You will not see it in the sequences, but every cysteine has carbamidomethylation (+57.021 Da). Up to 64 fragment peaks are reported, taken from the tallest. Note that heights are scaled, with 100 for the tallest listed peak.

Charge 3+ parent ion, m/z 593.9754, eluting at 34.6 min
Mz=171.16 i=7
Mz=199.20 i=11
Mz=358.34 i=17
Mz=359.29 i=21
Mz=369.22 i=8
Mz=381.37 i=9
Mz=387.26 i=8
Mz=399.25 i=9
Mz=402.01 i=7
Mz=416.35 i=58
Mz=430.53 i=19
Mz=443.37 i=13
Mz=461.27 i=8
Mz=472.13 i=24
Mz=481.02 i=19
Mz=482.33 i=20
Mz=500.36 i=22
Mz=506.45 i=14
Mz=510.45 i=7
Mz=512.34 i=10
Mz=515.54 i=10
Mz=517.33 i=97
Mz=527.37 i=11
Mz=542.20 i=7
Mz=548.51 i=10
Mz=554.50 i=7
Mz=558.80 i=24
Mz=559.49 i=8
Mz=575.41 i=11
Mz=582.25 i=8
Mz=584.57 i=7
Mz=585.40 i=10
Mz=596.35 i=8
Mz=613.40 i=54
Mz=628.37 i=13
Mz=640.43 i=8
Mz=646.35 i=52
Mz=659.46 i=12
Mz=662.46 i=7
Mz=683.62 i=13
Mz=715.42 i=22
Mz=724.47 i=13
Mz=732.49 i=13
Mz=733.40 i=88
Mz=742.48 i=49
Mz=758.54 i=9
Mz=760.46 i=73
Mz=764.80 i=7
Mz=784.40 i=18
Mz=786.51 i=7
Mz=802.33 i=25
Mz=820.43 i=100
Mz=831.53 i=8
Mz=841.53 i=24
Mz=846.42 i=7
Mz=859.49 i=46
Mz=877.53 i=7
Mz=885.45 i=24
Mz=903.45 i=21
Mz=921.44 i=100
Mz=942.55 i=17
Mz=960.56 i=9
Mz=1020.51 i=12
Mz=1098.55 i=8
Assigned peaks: 359.29 [y3+ +PSR]; 416.35 [y4+ +G]; 517.33 [y5+ +T]; 646.35 [y6+ +E]; 733.40 [y7+ +S]; 820.43 [y8+ +S]; 921.44 [y9+ +T]; 461.27 [y9++]; 1020.51 [y10+ +V]; 584.57 [y11++ +F]; 199.20 [b2+ +TP]; 387.26 [b4+ +TS]; 500.36 [b5+ +I]; 613.40 [b6+ +L]; 760.46 [b7+ +F]; 859.49 [b8+ +V]; 430.53 [b8++]; 960.56 [b9+ +T]; 481.02 [b9++]; 399.25 [y4-NH3+]; 628.37 [y6-H2O+]; 715.42 [y7-H2O+]; 903.45 [y9-H2O+]; 575.41 [y11-H2O++]; 369.22 [b4-H2O+]; 482.33 [b5-H2O+]; 742.48 [b7-H2O+]; 841.53 [b8-H2O+]; 942.55 [b9-H2O+]; 515.54 [b10-H2O++]; 558.80 [b11-H2O++]; 171.16 [a2+]; 585.40 [a6+]
Shortlist:
  TPTSILFVTSSETGPSR | confident
Mods: none
Theoretical neutral mass: 1778.9050 Da
Mass error: -0.4 ppm
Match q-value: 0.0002
Neutral mass: 1778.904 Da

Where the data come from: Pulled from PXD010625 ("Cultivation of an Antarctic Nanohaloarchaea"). The sample: run type: fraction series; organism: Candidatus Nanohaloarchaeum antarcticus with Halorubrum lacusprofundi (enrichment co-culture); material: cells (whole cell protein extract); extract: SDS-PAGE gel slice, in-gel trypsin digest; fraction: gel slice below 52 kDa. Proteins were digested with trypsin. Data were collected on Orbitrap Fusion Lumos. Expect fragment mass errors of up to 0.5 m/z.